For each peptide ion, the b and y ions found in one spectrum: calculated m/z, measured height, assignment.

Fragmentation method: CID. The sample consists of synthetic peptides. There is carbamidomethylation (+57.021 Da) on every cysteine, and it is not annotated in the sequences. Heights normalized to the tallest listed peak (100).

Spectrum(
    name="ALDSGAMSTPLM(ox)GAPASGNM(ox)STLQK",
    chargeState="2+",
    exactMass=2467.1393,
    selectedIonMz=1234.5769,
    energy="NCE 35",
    peaks=[(515.246, 3, "b_6+"), (576.335, 2, "y_5+"), (646.286, 7, "b_7+"), (723.371, 2, "y_6+"), (733.319, 4, "b_8+"), (817.897, 8, "y_16++"), (834.366, 12, "b_9+"), (837.413, 2, "y_7+"), (868.421, 1, "y_17++"), (894.435, 12, "y_8+"), (911.937, 2, "y_18++"), (977.458, 6, "y_19++"), (981.467, 14, "y_9+"), (1012.976, 3, "y_20++"), (1041.487, 2, "y_21++"), (1044.503, 4, "b_11+"), (1085.003, 6, "y_22++"), (1142.516, 5, "y_23++"), (1149.557, 100, "y_11+"), (1191.538, 9, "b_12+"), (1199.058, 3, "y_24++"), (1220.594, 4, "y_12+"), (1277.615, 22, "y_13+"), (1319.597, 26, "b_14+"), (1416.650, 1, "b_15+"), (1424.651, 11, "y_14+"), (1487.687, 6, "b_16+"), (1574.719, 3, "b_17+"), (1634.788, 66, "y_16+"), (1735.835, 9, "y_17+"), (1745.783, 2, "b_19+"), (1822.867, 11, "y_18+"), (1953.908, 2, "y_19+")]
)

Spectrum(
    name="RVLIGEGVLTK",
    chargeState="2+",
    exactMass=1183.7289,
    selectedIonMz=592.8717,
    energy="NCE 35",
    peaks=[(248.160, 29, "y_2+"), (361.245, 22, "y_3+"), (363.219, 4, "b_7++"), (369.261, 4, "b_3+"), (412.753, 8, "b_8++"), (460.313, 6, "y_4+"), (469.295, 2, "b_9++"), (482.345, 17, "b_4+"), (517.334, 27, "y_5+"), (519.819, 21, "b_10++"), (539.366, 5, "b_5+"), (668.409, 39, "b_6+"), (703.398, 12, "y_7+"), (725.430, 31, "b_7+"), (816.483, 6, "y_8+"), (824.499, 89, "b_8+"), (929.567, 5, "y_9+"), (937.583, 100, "b_9+"), (1028.635, 9, "y_10+"), (1038.631, 39, "b_10+")]
)

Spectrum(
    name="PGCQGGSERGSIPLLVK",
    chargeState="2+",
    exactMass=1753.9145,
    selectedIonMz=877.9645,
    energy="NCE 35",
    peaks=[(315.112, 2, "b_3+"), (359.265, 6, "y_3+"), (443.171, 3, "b_4+"), (472.349, 1, "y_4+"), (493.709, 1, "b_10++"), (537.225, 2, "b_11++"), (569.402, 41, "y_5+"), (593.767, 17, "b_12++"), (628.372, 5, "y_12++"), (642.294, 19, "b_13++"), (644.246, 2, "b_7+"), (656.883, 2, "y_13++"), (682.486, 3, "y_6+"), (698.836, 62, "b_14++"), (720.912, 2, "y_14++"), (755.378, 94, "b_15++"), (769.518, 2, "y_7+"), (773.288, 10, "b_8+"), (800.927, 5, "y_15++"), (804.912, 53, "b_16++"), (826.540, 6, "y_8+"), (829.438, 7, "y_16++"), (929.389, 6, "b_9+"), (982.641, 9, "y_9+"), (986.411, 3, "b_10+"), (1073.443, 7, "b_11+"), (1111.683, 2, "y_10+"), (1186.527, 100, "b_12+"), (1198.715, 1, "y_11+"), (1255.737, 3, "y_12+"), (1283.580, 2, "b_13+"), (1312.758, 5, "y_13+"), (1396.664, 14, "b_14+"), (1440.817, 1, "y_14+"), (1509.748, 14, "b_15+"), (1608.816, 5, "b_16+")]
)

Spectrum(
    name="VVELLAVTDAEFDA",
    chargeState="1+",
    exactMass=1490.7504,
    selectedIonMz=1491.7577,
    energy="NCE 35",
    peaks=[(554.355, 4, "b_5+"), (625.392, 14, "b_6+"), (724.460, 22, "b_7+"), (768.305, 4, "y_7+"), (825.508, 14, "b_8+"), (867.373, 7, "y_8+"), (938.410, 3, "y_9+"), (940.535, 17, "b_9+"), (1011.572, 50, "b_10+"), (1051.494, 2, "y_10+"), (1140.615, 99, "b_11+"), (1164.578, 3, "y_11+"), (1287.683, 100, "b_12+"), (1293.621, 4, "y_12+"), (1402.710, 54, "b_13+")]
)

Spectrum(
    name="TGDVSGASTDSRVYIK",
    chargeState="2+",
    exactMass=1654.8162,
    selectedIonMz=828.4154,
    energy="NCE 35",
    peaks=[(260.197, 4, "y_2+"), (274.103, 10, "b_3+"), (373.172, 3, "b_4+"), (423.260, 9, "y_3+"), (460.204, 4, "b_5+"), (517.225, 2, "b_6+"), (522.329, 5, "y_4+"), (534.788, 2, "y_9++"), (567.755, 4, "b_12++"), (570.306, 11, "y_10++"), (588.262, 5, "b_7+"), (598.817, 8, "y_11++"), (617.289, 6, "b_13++"), (642.333, 23, "y_12++"), (675.294, 7, "b_8+"), (678.430, 4, "y_5+"), (691.867, 100, "y_13++"), (698.821, 13, "b_14++"), (749.381, 16, "y_14++"), (755.363, 6, "b_15++"), (765.462, 61, "y_6+"), (776.342, 1, "b_9+"), (777.892, 5, "y_15++"), (880.489, 9, "y_7+"), (891.369, 17, "b_10+"), (981.536, 18, "y_8+"), (1068.568, 38, "y_9+"), (1134.502, 8, "b_12+"), (1139.605, 14, "y_10+"), (1196.627, 30, "y_11+"), (1233.571, 20, "b_13+"), (1283.659, 29, "y_12+"), (1382.727, 1, "y_13+"), (1396.634, 29, "b_14+"), (1509.718, 31, "b_15+")]
)

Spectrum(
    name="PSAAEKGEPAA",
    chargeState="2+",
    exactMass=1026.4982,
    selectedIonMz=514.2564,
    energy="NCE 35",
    peaks=[(185.092, 5, "b_2+"), (256.129, 9, "b_3+"), (258.145, 35, "y_3+"), (292.656, 1, "b_6++"), (327.166, 8, "b_4+"), (386.695, 1, "y_8++"), (422.214, 2, "y_9++"), (434.214, 12, "b_9++"), (444.209, 7, "y_5+"), (456.209, 19, "b_5+"), (465.730, 8, "y_10++"), (469.733, 100, "b_10++"), (572.304, 9, "y_6+"), (584.304, 13, "b_6+"), (641.325, 2, "b_7+"), (701.346, 18, "y_7+"), (770.368, 60, "b_8+"), (772.384, 23, "y_8+"), (843.421, 29, "y_9+"), (930.453, 13, "y_10+")]
)

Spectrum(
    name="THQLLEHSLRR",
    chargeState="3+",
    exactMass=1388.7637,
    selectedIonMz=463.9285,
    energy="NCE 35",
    peaks=[(175.119, 2, "y_1+"), (239.114, 21, "b_2+"), (240.632, 1, "b_4++"), (334.701, 11, "y_5++"), (367.172, 4, "b_3+"), (399.222, 2, "y_6++"), (430.225, 30, "b_7++"), (455.764, 5, "y_7++"), (512.307, 12, "y_8++"), (576.336, 100, "y_9++"), (608.333, 3, "b_10++"), (644.865, 2, "y_10++"), (722.383, 2, "b_6+")]
)

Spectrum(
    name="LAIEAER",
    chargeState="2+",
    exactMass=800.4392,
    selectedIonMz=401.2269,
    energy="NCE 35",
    peaks=[(175.119, 3, "y_1+"), (185.128, 37, "b_2+"), (298.213, 10, "b_3+"), (304.162, 4, "y_2+"), (309.166, 46, "y_5++"), (344.685, 5, "y_6++"), (375.199, 18, "y_3+"), (427.255, 7, "b_4+"), (498.292, 2, "b_5+"), (504.241, 42, "y_4+"), (617.325, 100, "y_5+"), (627.335, 2, "b_6+"), (688.362, 11, "y_6+")]
)

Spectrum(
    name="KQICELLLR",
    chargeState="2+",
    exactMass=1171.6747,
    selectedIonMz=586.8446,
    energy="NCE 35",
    peaks=[(175.119, 3, "y_1+"), (257.161, 5, "b_2+"), (288.203, 10, "y_2+"), (370.245, 6, "b_3+"), (401.287, 15, "y_3+"), (402.226, 8, "y_6++"), (458.768, 1, "y_7++"), (514.371, 81, "y_4+"), (522.797, 9, "y_8++"), (530.276, 2, "b_4+"), (643.414, 17, "y_5+"), (659.318, 6, "b_5+"), (772.402, 5, "b_6+"), (803.444, 57, "y_6+"), (885.486, 7, "b_7+"), (916.528, 100, "y_7+"), (998.570, 10, "b_8+"), (1044.587, 75, "y_8+")]
)

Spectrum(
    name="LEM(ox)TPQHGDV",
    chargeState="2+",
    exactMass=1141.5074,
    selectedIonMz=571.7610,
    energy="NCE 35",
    peaks=[(243.134, 17, "b_2+"), (290.135, 2, "y_3+"), (326.656, 2, "y_6++"), (390.169, 11, "b_3+"), (427.194, 17, "y_4+"), (450.698, 28, "y_8++"), (455.708, 4, "b_8++"), (491.217, 26, "b_4+"), (513.221, 100, "b_9++"), (515.219, 11, "y_9++"), (555.252, 16, "y_5+"), (652.305, 75, "y_6+"), (716.328, 6, "b_6+"), (753.353, 37, "y_7+"), (853.387, 10, "b_7+"), (900.388, 53, "y_8+"), (910.409, 5, "b_8+"), (1025.436, 3, "b_9+"), (1029.431, 3, "y_9+")]
)

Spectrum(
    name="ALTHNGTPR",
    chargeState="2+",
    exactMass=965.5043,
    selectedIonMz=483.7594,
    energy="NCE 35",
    peaks=[(175.119, 3, "y_1+"), (185.128, 6, "b_2+"), (272.172, 16, "y_2+"), (286.176, 7, "b_3+"), (341.175, 50, "y_6++"), (348.177, 2, "b_7++"), (373.219, 7, "y_3+"), (391.699, 100, "y_7++"), (396.704, 2, "b_8++"), (423.235, 14, "b_4+"), (430.241, 39, "y_4+"), (448.241, 17, "y_8++"), (537.278, 19, "b_5+"), (544.284, 56, "y_5+"), (594.299, 6, "b_6+"), (681.343, 33, "y_6+"), (695.347, 14, "b_7+"), (782.390, 35, "y_7+"), (792.400, 1, "b_8+")]
)

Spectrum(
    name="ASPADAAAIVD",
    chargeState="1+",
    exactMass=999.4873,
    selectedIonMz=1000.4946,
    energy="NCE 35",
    peaks=[(442.193, 3, "b_5+"), (488.271, 1, "y_5+"), (513.230, 4, "b_6+"), (584.267, 8, "b_7+"), (655.305, 23, "b_8+"), (768.389, 98, "b_9+"), (842.425, 14, "y_9+"), (867.457, 100, "b_10+"), (929.457, 1, "y_10+")]
)

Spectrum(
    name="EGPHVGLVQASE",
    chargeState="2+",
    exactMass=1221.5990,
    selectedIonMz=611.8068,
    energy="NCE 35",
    peaks=[(187.071, 12, "b_2+"), (235.092, 54, "y_2+"), (284.124, 4, "b_3+"), (289.140, 8, "b_6++"), (306.130, 27, "y_3+"), (395.216, 8, "b_8++"), (421.183, 8, "b_4+"), (434.188, 54, "y_4+"), (459.246, 35, "b_9++"), (470.248, 4, "y_9++"), (494.764, 65, "b_10++"), (518.775, 46, "y_10++"), (520.251, 50, "b_5+"), (533.257, 31, "y_5+"), (538.280, 100, "b_11++"), (547.285, 62, "y_11++"), (577.273, 38, "b_6+"), (646.341, 15, "y_6+"), (690.357, 38, "b_7+"), (703.362, 27, "y_7+"), (789.425, 92, "b_8+"), (802.430, 42, "y_8+"), (917.484, 69, "b_9+"), (988.521, 81, "b_10+"), (1075.553, 38, "b_11+"), (1093.564, 8, "y_11+")]
)

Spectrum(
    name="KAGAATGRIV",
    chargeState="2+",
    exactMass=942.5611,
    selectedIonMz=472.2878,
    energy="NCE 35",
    peaks=[(200.139, 7, "b_2+"), (231.170, 77, "y_2+"), (250.645, 3, "b_6++"), (257.161, 5, "b_3+"), (328.198, 13, "b_4+"), (344.211, 2, "y_7++"), (357.206, 25, "b_8++"), (372.722, 5, "y_8++"), (387.271, 3, "y_3+"), (399.235, 22, "b_5+"), (408.240, 5, "y_9++"), (413.748, 32, "b_9++"), (444.293, 18, "y_4+"), (500.283, 13, "b_6+"), (545.341, 28, "y_5+"), (557.304, 3, "b_7+"), (616.378, 43, "y_6+"), (687.415, 10, "y_7+"), (713.405, 70, "b_8+"), (744.436, 87, "y_8+"), (815.473, 100, "y_9+"), (826.489, 7, "b_9+")]
)